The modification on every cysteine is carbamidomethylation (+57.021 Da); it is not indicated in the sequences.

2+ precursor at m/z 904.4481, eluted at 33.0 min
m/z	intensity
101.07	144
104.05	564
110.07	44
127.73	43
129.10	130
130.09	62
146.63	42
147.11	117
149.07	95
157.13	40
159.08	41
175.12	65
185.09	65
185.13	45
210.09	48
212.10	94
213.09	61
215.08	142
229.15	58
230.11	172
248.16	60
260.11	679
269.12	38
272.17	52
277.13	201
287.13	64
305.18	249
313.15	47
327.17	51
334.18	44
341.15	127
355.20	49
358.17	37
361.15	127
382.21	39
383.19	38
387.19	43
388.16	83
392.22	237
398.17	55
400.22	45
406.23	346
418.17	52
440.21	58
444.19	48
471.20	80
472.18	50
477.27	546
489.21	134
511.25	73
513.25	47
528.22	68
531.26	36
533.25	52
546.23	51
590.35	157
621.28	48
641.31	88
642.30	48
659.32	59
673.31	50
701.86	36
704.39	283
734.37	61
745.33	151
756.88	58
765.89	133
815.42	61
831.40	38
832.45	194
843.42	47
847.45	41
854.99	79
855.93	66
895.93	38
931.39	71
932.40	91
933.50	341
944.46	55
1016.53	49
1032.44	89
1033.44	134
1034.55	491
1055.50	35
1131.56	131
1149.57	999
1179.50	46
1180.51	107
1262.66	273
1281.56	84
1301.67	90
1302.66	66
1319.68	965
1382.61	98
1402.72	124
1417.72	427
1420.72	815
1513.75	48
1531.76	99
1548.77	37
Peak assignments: 101.07 -> a2, 104.05 -> immonium M, 129.10 -> y1-H2O, 130.09 -> y1-NH3, 147.11 -> y1, 157.13 -> IA-CO internal, 159.08 -> TG internal, 185.13 -> IA internal, 212.10 -> QT-H2O internal, 230.11 -> QT internal, 248.16 -> y2, 260.11 -> b3, 269.12 -> QTG-H2O internal, 287.13 -> QTG internal, 305.18 -> y3, 361.15 -> MQT internal, 387.19 -> TGLN[Deamidated] internal, 388.16 -> b4, 400.22 -> QTGL internal, 406.23 -> y4, 418.17 -> MQTG internal, 471.20 -> b5-H2O, 472.18 -> b5-NH3, 477.27 -> y5, 489.21 -> b5, 528.22 -> b6-H2O, 546.23 -> b6, 590.35 -> y6, 641.31 -> b7-H2O, 642.30 -> b7-NH3, 659.32 -> b7, 701.86 -> y14-H2O(2+), 704.39 -> y7, 765.89 -> y15-H2O(2+), 815.42 -> y8-NH3, 831.40 -> y16-H2O(2+), 832.45 -> y8, 895.93 -> p-NH3(2+), 933.50 -> y9, 1016.53 -> y10-H2O, 1034.55 -> y10, 1131.56 -> y11-H2O, 1149.57 -> y11, 1262.66 -> y12, 1301.67 -> y13-H2O, 1302.66 -> y13-NH3, 1319.68 -> y13, 1402.72 -> y14-H2O, 1420.72 -> y14, 1531.76 -> y15-NH3, 1548.77 -> y15
First choice: GAMQTGLN[Deamidated]TTQNIATGTK, probability 0.99
Formula: C73H126N22O29S
Error: +1.9 ppm
Share of listed intensity explained: 72%
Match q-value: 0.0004
Neutral mass: 1806.882 Da
Stretches of unproven order: G1-M3

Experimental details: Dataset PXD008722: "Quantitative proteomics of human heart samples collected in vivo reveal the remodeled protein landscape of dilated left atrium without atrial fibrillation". The sample under study is from Homo sapiens. The sample: material: right atrium biopsy; clinical group: mitral valve regurgitation; fraction: 9. Protease for the digest: trypsin. The fragmentation method was HCD, and the measurements were made on Q Exactive.